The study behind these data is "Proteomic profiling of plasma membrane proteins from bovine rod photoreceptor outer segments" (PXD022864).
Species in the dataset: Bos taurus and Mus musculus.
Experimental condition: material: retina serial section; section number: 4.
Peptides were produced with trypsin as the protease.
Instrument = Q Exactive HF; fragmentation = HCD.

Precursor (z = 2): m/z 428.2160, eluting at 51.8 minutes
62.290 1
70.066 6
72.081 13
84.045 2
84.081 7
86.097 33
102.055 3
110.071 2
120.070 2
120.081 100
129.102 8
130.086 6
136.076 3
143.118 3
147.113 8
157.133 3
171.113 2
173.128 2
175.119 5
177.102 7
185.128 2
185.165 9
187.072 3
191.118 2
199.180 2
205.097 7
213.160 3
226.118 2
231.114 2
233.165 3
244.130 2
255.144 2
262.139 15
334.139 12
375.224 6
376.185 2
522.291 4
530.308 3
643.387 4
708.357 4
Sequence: FGEFIDK
Est. probability: 0.99
Modifications: none
Calculated monoisotopic mass: 854.4174 Da
Error: +0.0 ppm
Explained intensity: 75%
From protein: ATP synthase peripheral stalk subunit b, mitochondrial (Atp5pb, Q9CQQ7)
Protein's organism: Mus musculus
Specificity: one end was not made by the enzyme
Order taken from the database: none
Peak labels: {"84.045": "E-H2O immonium", "84.081": "K-NH3 immonium", "86.097": "L/I immonium", "102.055": "E immonium", "120.081": "F immonium", "129.102": "y1-H2O", "130.086": "y1-NH3", "147.113": "y1", "177.102": "a2", "187.072": "internal GE", "205.097": "b2", "244.130": "y2-H2O", "262.139": "y2", "334.139": "b3", "375.224": "y3", "376.185": "internal FID", "522.291": "y4", "708.357": "y6"}